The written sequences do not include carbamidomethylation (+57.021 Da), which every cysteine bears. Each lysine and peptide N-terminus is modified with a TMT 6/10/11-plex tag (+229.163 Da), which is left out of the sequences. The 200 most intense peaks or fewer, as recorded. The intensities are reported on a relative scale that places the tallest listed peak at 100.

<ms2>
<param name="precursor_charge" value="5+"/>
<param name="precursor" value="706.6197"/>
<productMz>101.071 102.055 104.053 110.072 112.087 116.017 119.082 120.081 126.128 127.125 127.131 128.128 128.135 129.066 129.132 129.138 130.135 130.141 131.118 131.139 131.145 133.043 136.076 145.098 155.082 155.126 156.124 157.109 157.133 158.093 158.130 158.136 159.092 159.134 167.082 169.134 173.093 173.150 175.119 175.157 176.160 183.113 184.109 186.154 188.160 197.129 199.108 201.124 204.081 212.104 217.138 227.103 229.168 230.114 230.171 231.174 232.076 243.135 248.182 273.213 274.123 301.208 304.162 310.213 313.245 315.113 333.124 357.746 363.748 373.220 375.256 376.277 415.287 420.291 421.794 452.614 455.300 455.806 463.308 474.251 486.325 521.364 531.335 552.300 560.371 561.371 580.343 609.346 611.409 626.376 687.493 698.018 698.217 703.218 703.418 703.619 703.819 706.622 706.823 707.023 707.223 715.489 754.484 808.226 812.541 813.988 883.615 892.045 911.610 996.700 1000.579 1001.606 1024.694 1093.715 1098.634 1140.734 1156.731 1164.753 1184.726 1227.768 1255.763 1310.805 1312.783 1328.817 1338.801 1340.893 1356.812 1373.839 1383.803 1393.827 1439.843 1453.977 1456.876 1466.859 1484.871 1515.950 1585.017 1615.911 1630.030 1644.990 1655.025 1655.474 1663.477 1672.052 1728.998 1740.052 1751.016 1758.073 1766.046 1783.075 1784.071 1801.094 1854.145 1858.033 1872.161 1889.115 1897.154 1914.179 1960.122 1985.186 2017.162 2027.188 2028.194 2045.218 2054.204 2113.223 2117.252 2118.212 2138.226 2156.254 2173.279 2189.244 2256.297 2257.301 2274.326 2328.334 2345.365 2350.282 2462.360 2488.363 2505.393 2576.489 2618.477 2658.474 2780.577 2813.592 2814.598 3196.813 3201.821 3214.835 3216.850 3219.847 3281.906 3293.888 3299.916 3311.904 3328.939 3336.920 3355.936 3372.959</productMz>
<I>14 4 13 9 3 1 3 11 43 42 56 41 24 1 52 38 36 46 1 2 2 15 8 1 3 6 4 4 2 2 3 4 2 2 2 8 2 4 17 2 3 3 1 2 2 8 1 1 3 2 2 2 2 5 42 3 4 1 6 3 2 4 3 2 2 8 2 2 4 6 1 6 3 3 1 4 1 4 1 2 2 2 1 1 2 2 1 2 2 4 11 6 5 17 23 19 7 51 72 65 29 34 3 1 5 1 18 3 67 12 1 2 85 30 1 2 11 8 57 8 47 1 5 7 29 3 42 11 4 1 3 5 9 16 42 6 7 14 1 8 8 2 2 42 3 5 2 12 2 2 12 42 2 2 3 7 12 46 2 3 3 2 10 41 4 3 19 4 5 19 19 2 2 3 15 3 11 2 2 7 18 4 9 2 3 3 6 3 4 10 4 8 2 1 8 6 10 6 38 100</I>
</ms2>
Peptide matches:
#1 AGKPVICATQMLESMIKKPRPTR, probability 99%
Molecular formula: C144[13C]16H278N38[15N]4O39S3
Calculated mass: 3528.0642 Da
Intensity explained: 76%
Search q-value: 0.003
From protein: Pyruvate kinase PKM (PKM, P14618)
Protein positions: 320-342
Stretches of unproven order: G2-K3, P19-R20, P21-T22
Fragment ions: 101.07 -> Q immonium, 102.06 -> E immonium, 104.05 -> M immonium, 112.09 -> R-NH3 immonium, 126.13 -> tag reporter, 127.13 -> tag reporter, 127.13 -> tag reporter, 128.13 -> tag reporter, 128.14 -> tag reporter, 129.13 -> tag reporter, 129.14 -> tag reporter, 130.14 -> tag reporter, 130.14 -> tag reporter, 131.14 -> tag reporter, 131.15 -> tag reporter, 133.04 -> C(cam) immonium, 145.10 -> int. AT-CO, 155.08 -> int. AT-H2O, 157.11 -> y1-H2O+, 158.09 -> y1-NH3+, 169.13 -> int. PV-CO, 173.09 -> int. AT, 175.12 -> y1+, 197.13 -> int. PV, 199.11 -> int. PT, 204.08 -> int. CA-CO, 212.10 -> int. TQ-H2O, 230.11 -> int. TQ, 230.17 -> tag ion, 231.17 -> tag ion isotope, 232.08 -> int. CA, 243.14 -> int. LE, 273.21 -> a1+, 274.12 -> int. IC, 301.21 -> b1+, 310.21 -> int. PVI, 315.11 -> int. CAT-H2O, 333.12 -> int. CAT, 373.22 -> y3+, 415.29 -> int. GK, 609.35 -> y5-NH3+, 611.41 -> int. GKPV, 626.38 -> y5+, 687.49 -> a3+, 703.22 -> precursor-NH3^5, 703.42 -> precursor-NH3^5 isotope, 703.62 -> precursor-NH3^5 2nd isotope, 703.82 -> precursor-NH3^5 3rd isotope, 706.62 -> precursor^5, 706.82 -> precursor^5 isotope, 707.02 -> precursor^5 2nd isotope, 707.22 -> precursor^5 3rd isotope, 715.49 -> b3+, 812.54 -> b4+, 883.62 -> a5+, 892.05 -> y11-H2O++, 911.61 -> b5+, 996.70 -> a6+, 1024.69 -> b6+, 1156.73 -> a7+, 1184.73 -> b7+, 1227.77 -> a8+, 1255.76 -> b8+, 1328.82 -> a9+, 1338.80 -> b9-H2O+, 1340.89 -> y7+, 1356.81 -> b9+, 1453.98 -> y8+, 1456.88 -> a10+, 1466.86 -> b10-H2O+, 1484.87 -> b10+, 1585.02 -> y9+, 1615.91 -> b11+, 1655.03 -> y10-NH3+, 1672.05 -> y10+, 1729.00 -> b12+, 1783.08 -> y11-H2O+, 1784.07 -> y11-NH3+, 1801.09 -> y11+, 1858.03 -> b13+, 1897.15 -> y12-NH3+, 1914.18 -> y12+, 2028.19 -> y13-NH3+, 2045.22 -> y13+, 2156.25 -> y14-NH3+, 2173.28 -> y14+, 2256.30 -> y15-H2O+, 2257.30 -> y15-H2O+ isotope, 2274.33 -> y15+, 2328.33 -> y16-NH3+, 2345.37 -> y16+, 2488.36 -> y17-NH3+, 2505.39 -> y17+, 2618.48 -> y18+, 2814.60 -> y20+

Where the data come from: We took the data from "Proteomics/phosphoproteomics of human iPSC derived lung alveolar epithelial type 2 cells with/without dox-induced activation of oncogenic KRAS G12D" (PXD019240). The sample was taken from Homo sapiens. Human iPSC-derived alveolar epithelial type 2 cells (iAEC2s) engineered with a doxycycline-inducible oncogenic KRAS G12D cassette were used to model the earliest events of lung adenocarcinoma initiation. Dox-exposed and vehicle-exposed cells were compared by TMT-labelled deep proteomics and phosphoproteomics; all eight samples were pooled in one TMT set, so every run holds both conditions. The sample: strain: iPSC line with NKX2-1 GFP and SFTPC tdTomato reporters; material: iPSC-derived alveolar epithelial type 2 cells; genotype: doxycycline-inducible KRAS G12D in AAVS1; extract: whole proteome; tmt mix: doxycycline vs vehicle. Digestion enzyme: trypsin. MS instrument: Q Exactive HF-X. These are deconvoluted peaks, so an ion of higher charge, the precursor included, can appear at its 1+ m/z.